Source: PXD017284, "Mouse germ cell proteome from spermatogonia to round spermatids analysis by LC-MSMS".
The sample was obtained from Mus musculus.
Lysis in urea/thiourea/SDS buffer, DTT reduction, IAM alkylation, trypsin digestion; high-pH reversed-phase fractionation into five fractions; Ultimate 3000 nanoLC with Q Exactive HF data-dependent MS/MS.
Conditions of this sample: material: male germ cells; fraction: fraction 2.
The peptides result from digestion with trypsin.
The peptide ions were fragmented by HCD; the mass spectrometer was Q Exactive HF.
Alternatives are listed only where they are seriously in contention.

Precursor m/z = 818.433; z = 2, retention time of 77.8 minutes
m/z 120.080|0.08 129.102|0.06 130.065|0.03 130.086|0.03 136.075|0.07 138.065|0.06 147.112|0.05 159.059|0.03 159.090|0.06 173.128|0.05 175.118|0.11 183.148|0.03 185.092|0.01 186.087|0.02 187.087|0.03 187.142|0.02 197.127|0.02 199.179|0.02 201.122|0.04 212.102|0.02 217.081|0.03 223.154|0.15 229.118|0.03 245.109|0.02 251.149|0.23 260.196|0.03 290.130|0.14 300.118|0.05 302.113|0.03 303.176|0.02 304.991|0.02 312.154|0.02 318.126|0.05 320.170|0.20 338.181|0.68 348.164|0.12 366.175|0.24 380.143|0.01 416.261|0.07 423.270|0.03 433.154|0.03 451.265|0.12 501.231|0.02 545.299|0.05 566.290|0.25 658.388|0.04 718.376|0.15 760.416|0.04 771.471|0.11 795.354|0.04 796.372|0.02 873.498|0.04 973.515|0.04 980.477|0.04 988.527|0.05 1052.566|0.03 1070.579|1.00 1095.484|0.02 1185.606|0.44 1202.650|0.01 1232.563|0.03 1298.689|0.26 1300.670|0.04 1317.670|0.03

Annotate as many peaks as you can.
175.118 is y1; 303.176 is y3; 416.261 is y4; 545.299 is y5; 658.388 is y6; 771.471 is y7; 1070.579 is y10; 1185.606 is y11; 1298.689 is y12; 718.376 is y13²⁺; 201.122 is b2; 338.181 is b3; 451.265 is b4; 566.290 is b5; 1052.566 is y10-H2O; 320.170 is b3-H2O; 173.128 is a2; 423.270 is a4; 185.092 is int. PS; 223.154 is int. LH-CO; 229.118 is int. LD; 251.149 is int. LH; 300.118 is int. DPS; 366.175 is int. HLD

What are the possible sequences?
#1 SLHLDPSDILELGAR | confident, 99%

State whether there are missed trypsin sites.
Missed cleavages: none.

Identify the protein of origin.
RING finger protein 17 (Rnf17, Q99MV7), residues 480 to 494.

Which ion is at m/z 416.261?
m/z 416.261 is y4: the last 4 residues (LGAR), charge 1+.

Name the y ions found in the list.
y1, y3, y4, y5, y6, y7, y10, y11, y12 and y13.